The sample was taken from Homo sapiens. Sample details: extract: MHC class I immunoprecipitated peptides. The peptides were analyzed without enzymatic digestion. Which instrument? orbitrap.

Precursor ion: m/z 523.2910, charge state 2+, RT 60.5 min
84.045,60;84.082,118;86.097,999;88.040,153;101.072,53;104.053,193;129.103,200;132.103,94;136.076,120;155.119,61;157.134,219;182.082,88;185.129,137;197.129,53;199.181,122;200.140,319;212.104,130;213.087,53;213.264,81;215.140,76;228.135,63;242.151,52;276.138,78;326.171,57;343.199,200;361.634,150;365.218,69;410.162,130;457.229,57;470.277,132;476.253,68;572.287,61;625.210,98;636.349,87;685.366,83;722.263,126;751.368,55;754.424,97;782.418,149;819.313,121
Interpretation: NIM[Oxidation]KSIPNL
Assignment confidence: probable
PTMs: oxidation on M3
Chemical formula: C45H80N12O14S
Theoretical neutral mass: 1044.5638 Da
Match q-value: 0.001
From protein: Sickle tail protein homolog (KIAA1217, Q5T5P2)
Location: 997-1005
Taxon: Homo sapiens
Measured neutral mass: 1044.567 Da
Annotation: Imm-K-NH3 at 84.082 | Imm-L/I at 86.097 | Imm-M at 104.053 | y(1) at 132.103 | a(2) at 200.140 | internal PN at 212.104 | b(2) at 228.135 | internal M[Oxidation]K at 276.138 | y(3)-NH3 at 326.171 | y(3) at 343.199 | internal IM[Oxidation]KS at 476.253 | b(5)-H2O at 572.287 | b(6)-H2O at 685.366 | b(7)-H2O at 782.418